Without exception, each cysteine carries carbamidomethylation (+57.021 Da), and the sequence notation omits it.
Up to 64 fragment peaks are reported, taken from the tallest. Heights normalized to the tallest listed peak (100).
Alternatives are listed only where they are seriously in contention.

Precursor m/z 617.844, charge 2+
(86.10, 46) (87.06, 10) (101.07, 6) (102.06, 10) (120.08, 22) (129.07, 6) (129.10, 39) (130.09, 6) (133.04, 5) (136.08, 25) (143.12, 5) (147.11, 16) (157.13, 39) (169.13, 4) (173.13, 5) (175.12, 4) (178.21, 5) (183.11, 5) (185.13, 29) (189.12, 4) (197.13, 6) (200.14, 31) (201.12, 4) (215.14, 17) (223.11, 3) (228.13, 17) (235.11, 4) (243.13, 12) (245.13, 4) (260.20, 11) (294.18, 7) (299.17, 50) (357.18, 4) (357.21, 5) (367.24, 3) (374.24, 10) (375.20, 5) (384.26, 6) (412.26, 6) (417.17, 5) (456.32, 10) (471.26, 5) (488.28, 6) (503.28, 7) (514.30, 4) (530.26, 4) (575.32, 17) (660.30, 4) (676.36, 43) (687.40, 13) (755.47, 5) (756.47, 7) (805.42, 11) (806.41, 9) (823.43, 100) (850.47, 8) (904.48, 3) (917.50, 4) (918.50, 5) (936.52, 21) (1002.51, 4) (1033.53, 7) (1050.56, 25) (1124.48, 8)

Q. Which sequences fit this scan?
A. [Acetyl]-QKLYKEQQK (secure)

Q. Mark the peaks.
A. imm. L/I 86.10, imm. Q 101.07, imm. E 102.06, y1-H2O 129.10, y1-NH3 130.09, imm. Y 136.08, y1 147.11, b2 299.17, a3 384.26, b3 412.26, b4 575.32, y6-H2O 805.42, y6-NH3 806.41, y6 823.43, y7-H2O 918.50, y7 936.52